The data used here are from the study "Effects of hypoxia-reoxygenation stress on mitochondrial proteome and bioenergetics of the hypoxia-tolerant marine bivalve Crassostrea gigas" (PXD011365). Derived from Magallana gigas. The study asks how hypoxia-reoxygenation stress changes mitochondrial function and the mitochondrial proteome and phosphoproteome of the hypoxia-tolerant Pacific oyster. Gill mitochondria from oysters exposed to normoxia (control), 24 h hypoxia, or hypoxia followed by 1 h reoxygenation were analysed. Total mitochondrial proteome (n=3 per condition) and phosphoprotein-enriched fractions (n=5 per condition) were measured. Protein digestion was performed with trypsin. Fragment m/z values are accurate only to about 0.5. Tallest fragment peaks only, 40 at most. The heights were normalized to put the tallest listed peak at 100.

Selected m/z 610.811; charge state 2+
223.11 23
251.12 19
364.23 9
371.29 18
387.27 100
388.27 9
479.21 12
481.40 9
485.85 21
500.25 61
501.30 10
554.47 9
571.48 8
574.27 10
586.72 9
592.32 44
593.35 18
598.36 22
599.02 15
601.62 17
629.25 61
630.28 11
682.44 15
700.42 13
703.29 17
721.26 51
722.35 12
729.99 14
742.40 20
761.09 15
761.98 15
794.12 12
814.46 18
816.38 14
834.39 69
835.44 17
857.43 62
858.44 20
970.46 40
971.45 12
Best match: SYIDLEIPDR (confident, 99%)
Mods: none
Formula: C54H85N13O19
Intensity explained: 78%
Cleavages seen: 6 of 9
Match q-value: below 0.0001
Measured neutral mass: 1219.607 Da
Marked peaks:
223.11 23 a2
251.12 19 b2
364.23 9 b3
371.29 18 ?
387.27 100 y3
388.27 9 y3 13C
479.21 12 b4
481.40 9 ?
485.85 21 y8²⁺
500.25 61 y4
501.30 10 y4 13C
554.47 9 ?
571.48 8 ?
574.27 10 b5-H2O
586.72 9 ?
592.32 44 b5
593.35 18 b5 13C
598.36 22 ?
599.02 15 ?
601.62 17 ?
629.25 61 y5
630.28 11 y5 13C
682.44 15 ?
700.42 13 ?
703.29 17 b6-H2O
721.26 51 b6
722.35 12 b6 13C
729.99 14 ?
742.40 20 y6
761.09 15 ?
761.98 15 ?
794.12 12 ?
814.46 18 ?
816.38 14 b7-H2O
834.39 69 b7
835.44 17 b7 13C
857.43 62 y7
858.44 20 y7 13C
970.46 40 y8
971.45 12 y8 13C